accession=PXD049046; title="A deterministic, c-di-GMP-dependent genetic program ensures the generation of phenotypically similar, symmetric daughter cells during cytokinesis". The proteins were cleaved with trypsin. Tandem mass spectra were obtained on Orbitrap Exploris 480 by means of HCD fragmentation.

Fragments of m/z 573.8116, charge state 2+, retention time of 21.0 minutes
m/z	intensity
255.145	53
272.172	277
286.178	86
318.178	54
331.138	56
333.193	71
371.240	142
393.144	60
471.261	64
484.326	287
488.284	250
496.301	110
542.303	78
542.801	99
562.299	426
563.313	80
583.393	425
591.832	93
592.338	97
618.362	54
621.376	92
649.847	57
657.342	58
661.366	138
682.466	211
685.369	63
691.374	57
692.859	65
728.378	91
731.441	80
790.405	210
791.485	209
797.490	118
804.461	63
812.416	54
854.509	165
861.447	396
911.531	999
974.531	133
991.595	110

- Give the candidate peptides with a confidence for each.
  1. TAIAEVPFGGGK, probability 99%

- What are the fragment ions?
  y4 at 318.18, y6 at 562.30, y7 at 661.37, y8 at 790.41, y9 at 861.45, y10 at 974.53, b3 at 286.18

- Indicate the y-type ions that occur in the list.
  y4, y6, y7, y8, y9 and y10.

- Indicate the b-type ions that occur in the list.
  b3.